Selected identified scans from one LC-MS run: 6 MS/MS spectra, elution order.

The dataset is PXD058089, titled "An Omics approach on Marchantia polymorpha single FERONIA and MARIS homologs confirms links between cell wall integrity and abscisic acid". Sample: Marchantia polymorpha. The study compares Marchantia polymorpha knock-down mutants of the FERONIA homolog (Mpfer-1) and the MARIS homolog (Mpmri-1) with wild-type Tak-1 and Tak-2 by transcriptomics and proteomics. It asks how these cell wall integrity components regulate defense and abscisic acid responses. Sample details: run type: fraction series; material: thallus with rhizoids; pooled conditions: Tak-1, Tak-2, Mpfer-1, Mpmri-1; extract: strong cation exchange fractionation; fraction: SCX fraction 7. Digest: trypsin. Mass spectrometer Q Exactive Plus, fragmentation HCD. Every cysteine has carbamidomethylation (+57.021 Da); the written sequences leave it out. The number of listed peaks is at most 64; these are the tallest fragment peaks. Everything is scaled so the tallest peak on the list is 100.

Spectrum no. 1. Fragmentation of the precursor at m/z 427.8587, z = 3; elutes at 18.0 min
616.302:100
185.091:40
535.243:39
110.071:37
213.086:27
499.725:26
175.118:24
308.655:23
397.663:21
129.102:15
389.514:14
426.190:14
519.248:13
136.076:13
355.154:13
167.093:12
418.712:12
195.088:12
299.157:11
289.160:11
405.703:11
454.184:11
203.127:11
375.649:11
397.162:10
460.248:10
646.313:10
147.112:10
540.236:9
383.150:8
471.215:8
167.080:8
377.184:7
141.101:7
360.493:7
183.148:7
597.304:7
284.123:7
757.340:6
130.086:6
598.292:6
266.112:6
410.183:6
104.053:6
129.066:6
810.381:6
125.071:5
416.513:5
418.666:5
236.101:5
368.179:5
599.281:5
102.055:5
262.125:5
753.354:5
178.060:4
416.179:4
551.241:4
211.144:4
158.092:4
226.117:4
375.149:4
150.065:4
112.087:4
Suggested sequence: DPAGMGHPTENR
Estimated confidence: 99%
Intensity explained: 61%
Bond coverage: 10 of 11
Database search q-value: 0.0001
Neutral mass: 1280.554 Da
Interpreted peaks:
mz,ion
102.06,Imm-E
104.05,Imm-M
110.07,Imm-H
112.09,Imm-R-17
129.07,internal AG
158.09,y1-17
167.09,internal GH-28
175.12,y1
185.09,a2
195.09,internal GH
213.09,b2
226.12,internal PAG
266.11,b3-18
284.12,b3
289.16,y2
308.66,y5^2+
368.18,y6-18^2+
377.18,y6^2+
383.15,internal GMGH
389.51,y11^3+
471.22,y8^2+
499.73,y9^2+
519.25,y4
535.24,y10^2+
598.29,y5-18
599.28,y5-17
616.30,y5
753.35,y6
810.38,y7

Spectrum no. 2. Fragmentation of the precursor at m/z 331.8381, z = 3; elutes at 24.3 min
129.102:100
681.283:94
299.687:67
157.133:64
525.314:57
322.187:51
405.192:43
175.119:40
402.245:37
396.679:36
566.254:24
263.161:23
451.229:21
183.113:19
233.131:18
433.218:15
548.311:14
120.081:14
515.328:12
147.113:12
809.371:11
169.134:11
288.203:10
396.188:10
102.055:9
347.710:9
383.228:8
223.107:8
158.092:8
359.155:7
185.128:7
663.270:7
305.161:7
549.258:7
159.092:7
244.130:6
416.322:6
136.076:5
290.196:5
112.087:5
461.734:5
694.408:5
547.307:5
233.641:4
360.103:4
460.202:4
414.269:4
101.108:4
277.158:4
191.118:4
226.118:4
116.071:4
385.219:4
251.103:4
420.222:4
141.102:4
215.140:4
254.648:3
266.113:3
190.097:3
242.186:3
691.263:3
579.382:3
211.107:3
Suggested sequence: AIKDDEFR
Estimated confidence: 99%
Intensity explained: 50%
Bond coverage: 7 of 7
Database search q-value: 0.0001
Neutral mass: 992.492 Da
Interpreted peaks:
mz,ion
101.11,Imm-K
102.06,Imm-E
112.09,Imm-R-17
120.08,Imm-F
157.13,a2
158.09,y1-17
175.12,y1
185.13,b2
226.12,y3^2+
242.19,internal IK
244.13,internal KD
305.16,y2-17
322.19,y2
359.16,internal KDD
360.10,internal DDE
396.19,y6-18^2+
396.68,y6-17^2+
405.19,y6^2+
433.22,y3-18
451.23,y3
461.73,y7^2+
566.25,y4
663.27,y5-18
681.28,y5
809.37,y6

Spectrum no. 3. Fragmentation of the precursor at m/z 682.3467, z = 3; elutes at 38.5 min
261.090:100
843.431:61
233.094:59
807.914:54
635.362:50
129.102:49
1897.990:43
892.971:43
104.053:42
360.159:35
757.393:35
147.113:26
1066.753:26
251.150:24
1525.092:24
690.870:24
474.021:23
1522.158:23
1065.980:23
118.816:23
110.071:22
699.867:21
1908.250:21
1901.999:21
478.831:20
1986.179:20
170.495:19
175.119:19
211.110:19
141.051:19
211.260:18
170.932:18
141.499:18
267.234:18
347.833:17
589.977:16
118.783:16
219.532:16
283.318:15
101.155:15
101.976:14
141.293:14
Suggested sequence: MEVATDEPNTPIKQDTKK
Estimated confidence: 90%
Intensity explained: 49%
Bond coverage: 6 of 17
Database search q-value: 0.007
Neutral mass: 2044.018 Da
Interpreted peaks:
mz,ion
104.05,Imm-M
129.10,y1-18
147.11,y1
233.09,a2
261.09,b2
360.16,b3
635.36,y11^2+
690.87,y12-18^2+
757.39,y13^2+
807.91,y14^2+
843.43,y15^2+
892.97,y16^2+

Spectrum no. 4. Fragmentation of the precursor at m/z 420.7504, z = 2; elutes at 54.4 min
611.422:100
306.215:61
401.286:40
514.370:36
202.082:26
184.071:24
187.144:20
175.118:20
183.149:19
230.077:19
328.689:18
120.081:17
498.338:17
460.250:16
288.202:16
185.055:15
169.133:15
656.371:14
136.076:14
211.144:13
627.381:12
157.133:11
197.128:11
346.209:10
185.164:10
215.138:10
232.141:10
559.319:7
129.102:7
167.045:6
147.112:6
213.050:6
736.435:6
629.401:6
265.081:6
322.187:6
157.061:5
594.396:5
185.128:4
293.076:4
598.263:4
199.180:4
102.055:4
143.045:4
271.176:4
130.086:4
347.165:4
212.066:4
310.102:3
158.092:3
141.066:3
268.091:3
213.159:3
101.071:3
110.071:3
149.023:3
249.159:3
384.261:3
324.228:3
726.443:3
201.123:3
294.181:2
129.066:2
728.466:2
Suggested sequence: NDPLLLR
Estimated confidence: 99%
Intensity explained: 51%
Bond coverage: 6 of 6
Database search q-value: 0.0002
Neutral mass: 839.486 Da
Interpreted peaks:
mz,ion
158.09,y1-17
175.12,y1
183.15,internal PL-28
202.08,a2
211.14,internal PL
212.07,b2-18
213.05,b2-17
230.08,b2
271.18,y2-17
288.20,y2
306.22,y5^2+
310.10,b3-17
324.23,internal PLL
384.26,y3-17
401.29,y3
514.37,y4
594.40,y5-17
611.42,y5
726.44,y6

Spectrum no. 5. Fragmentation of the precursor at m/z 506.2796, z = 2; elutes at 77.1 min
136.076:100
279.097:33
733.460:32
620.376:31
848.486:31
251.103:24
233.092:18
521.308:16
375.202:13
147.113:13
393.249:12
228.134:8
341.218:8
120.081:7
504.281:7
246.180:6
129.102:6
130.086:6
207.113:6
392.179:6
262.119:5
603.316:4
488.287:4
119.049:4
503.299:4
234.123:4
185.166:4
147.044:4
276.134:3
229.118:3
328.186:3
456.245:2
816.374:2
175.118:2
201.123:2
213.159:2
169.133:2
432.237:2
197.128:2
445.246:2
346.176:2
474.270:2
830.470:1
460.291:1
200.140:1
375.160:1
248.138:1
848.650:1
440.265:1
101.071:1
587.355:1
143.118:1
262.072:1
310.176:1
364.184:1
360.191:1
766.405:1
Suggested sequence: YDIVQFVK
Estimated confidence: 99%
Intensity explained: 85%
Bond coverage: 7 of 7
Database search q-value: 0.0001
Neutral mass: 1010.545 Da
Interpreted peaks:
mz,ion
101.07,Imm-Q
120.08,Imm-F
129.10,y1-18
130.09,y1-17
136.08,Imm-Y
147.11,y1
185.17,internal IV-28
200.14,internal VQ-28
201.12,internal DI-28
213.16,internal IV
228.13,internal VQ
229.12,internal DI
246.18,y2
248.14,internal QF-28
251.10,a2
276.13,internal QF
279.10,b2
328.19,internal DIV
341.22,internal IVQ
364.18,a3
375.20,internal VQF
392.18,b3
393.25,y3
456.25,internal DIVQ
474.27,internal VQFV
488.29,internal IVQF
503.30,y4-18
504.28,y4-17
521.31,y4
620.38,y5
733.46,y6
830.47,y7-18
848.49,y7

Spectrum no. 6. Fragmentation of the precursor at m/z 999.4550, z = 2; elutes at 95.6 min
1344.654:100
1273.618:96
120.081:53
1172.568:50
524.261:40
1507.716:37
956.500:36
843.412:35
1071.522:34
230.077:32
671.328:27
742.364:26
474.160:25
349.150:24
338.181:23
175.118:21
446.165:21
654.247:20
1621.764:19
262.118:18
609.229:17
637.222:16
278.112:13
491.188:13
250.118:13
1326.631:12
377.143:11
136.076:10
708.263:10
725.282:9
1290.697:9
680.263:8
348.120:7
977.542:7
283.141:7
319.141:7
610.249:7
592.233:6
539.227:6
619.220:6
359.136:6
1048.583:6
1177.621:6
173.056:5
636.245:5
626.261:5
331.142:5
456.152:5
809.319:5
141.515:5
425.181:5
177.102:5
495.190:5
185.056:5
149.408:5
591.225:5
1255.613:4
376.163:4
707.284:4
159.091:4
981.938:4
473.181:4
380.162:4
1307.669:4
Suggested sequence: DGGFNYATTDLTAFWYR
Estimated confidence: 99%
Intensity explained: 82%
Bond coverage: 15 of 16
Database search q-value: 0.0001
Neutral mass: 1996.895 Da
Interpreted peaks:
mz,ion
120.08,Imm-F
136.08,Imm-Y
159.09,Imm-W
173.06,b2
175.12,y1
230.08,b3
250.12,internal NY-28
262.12,internal FN
278.11,internal NY
319.14,internal GFN
338.18,y2
349.15,a4
359.14,b4-18
376.16,internal GGFN
377.14,b4
425.18,internal FNY
473.18,b5-18
474.16,b5-17
491.19,b5
524.26,y3
636.25,b6-18
637.22,b6-17
654.25,b6
671.33,y4
708.26,b7-17
725.28,b7
742.36,y5
843.41,y6
956.50,y7
1071.52,y8
1172.57,y9
1255.61,y10-18
1273.62,y10
1344.65,y11
1507.72,y12
1621.76,y13